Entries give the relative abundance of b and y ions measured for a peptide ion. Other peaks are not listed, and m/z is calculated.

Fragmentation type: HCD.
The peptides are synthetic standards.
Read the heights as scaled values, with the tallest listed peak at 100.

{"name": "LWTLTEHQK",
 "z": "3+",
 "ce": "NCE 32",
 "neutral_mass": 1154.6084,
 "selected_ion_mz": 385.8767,
 "msms": {"147.1128": [20, "y1"],"206.6188": [3, "y3 2+"],"275.1714": [23, "y2"],"300.1707": [13, "b2"],"321.6639": [8, "y5 2+"],"378.2060": [9, "y6 2+"],"412.2303": [56, "y3"],"428.7298": [3, "y7 2+"],"541.2729": [18, "y4"],"642.3206": [100, "y5"],"755.4046": [38, "y6"],"856.4523": [25, "y7"]}}

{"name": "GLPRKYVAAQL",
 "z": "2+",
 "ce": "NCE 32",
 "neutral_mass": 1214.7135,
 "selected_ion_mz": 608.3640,
 "msms": {"132.1019": [9, "y1"],"171.1128": [23, "b2"],"260.1605": [32, "y2"],"331.1976": [10, "y3"],"443.2689": [8, "b8 2+"],"478.7874": [13, "b9 2+"],"523.3113": [21, "y9 2+"],"542.8167": [29, "b10 2+"],"715.4250": [36, "b6"],"814.4934": [45, "b7"],"885.5305": [71, "b8"],"956.5676": [100, "b9"],"1045.6152": [20, "y9"]}}

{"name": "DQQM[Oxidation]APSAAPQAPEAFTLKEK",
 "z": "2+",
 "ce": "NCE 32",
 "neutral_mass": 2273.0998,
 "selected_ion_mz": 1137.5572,
 "msms": {"244.0928": [16, "b2"],"276.1554": [4, "y2"],"372.1514": [33, "b3"],"404.2504": [11, "y3"],"517.3344": [7, "y4"],"519.1868": [44, "b4"],"590.2239": [30, "b5"],"618.3821": [12, "y5"],"631.3430": [1, "y11 2+"],"679.8694": [8, "y12 2+"],"687.2767": [2, "b6"],"715.3879": [1, "y13 2+"],"765.4505": [8, "y6"],"774.3087": [2, "b7"],"836.4876": [10, "y7"],"842.9489": [16, "y16 2+"],"845.3458": [7, "b8"],"878.4674": [5, "y17 2+"],"916.3829": [13, "b9"],"951.9851": [2, "y18 2+"],"965.5302": [2, "y8"],"1016.0144": [2, "y19 2+"],"1062.5830": [54, "y9"],"1080.0437": [2, "y20 2+"],"1133.6201": [19, "y10"],"1261.6787": [3, "y11"],"1358.7314": [100, "y12"],"1429.7686": [25, "y13"],"1500.8057": [8, "y14"],"1587.8376": [6, "y15"],"1684.8905": [55, "y16"],"1755.9276": [9, "y17"]}}

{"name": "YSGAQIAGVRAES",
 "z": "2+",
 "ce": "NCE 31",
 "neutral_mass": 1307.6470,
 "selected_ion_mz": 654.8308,
 "msms": {"251.1026": [31, "b2"],"308.1241": [27, "b3"],"379.1612": [17, "b4"],"465.7538": [5, "y9 2+"],"507.2198": [7, "b5"],"573.2991": [4, "y12 2+"],"618.3206": [3, "y6"],"689.3577": [4, "y7"],"802.4418": [100, "y8"],"930.5003": [67, "y9"],"1001.5374": [18, "y10"],"1058.5588": [59, "y11"],"1145.5909": [26, "y12"]}}

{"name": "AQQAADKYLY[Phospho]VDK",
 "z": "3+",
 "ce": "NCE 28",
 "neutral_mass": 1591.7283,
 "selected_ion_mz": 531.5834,
 "msms": {"147.1128": [31, "y1"],"200.1030": [80, "b2"],"262.1397": [22, "y2"],"328.1616": [15, "b3"],"361.2082": [13, "y3"],"399.1987": [3, "b4"],"504.7437": [20, "y7 2+"],"562.2572": [17, "y8 2+"],"597.7758": [38, "y9 2+"],"604.2378": [36, "y4"],"633.2943": [100, "y10 2+"],"697.3236": [33, "y11 2+"],"717.3219": [35, "y5"],"880.3852": [37, "y6"],"1123.5071": [6, "y8"]}}

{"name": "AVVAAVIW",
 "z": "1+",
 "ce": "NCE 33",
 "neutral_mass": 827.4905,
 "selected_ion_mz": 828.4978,
 "msms": {"171.1128": [8, "b2"],"205.0972": [3, "y1"],"270.1812": [18, "b3"],"318.1812": [7, "y2"],"341.2183": [37, "b4"],"412.2554": [100, "b5"],"511.3239": [31, "b6"]}}

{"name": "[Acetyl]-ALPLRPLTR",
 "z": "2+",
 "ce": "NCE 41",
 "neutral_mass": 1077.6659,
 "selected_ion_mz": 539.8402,
 "msms": {"175.1190": [100, "y1"],"227.1390": [16, "b2"],"243.6554": [2, "y4 2+"],"276.1666": [8, "y2"],"321.7059": [3, "y5 2+"],"324.1918": [12, "b3"],"378.2480": [2, "y6 2+"],"389.2507": [3, "y3"],"426.7743": [52, "y7 2+"],"437.2758": [1, "b4"],"483.3164": [14, "y8 2+"],"486.3035": [92, "y4"],"593.3770": [19, "b5"],"642.4045": [2, "y5"],"755.4886": [2, "y6"],"803.5138": [6, "b7"],"852.5414": [14, "y7"],"904.5615": [13, "b8"]}}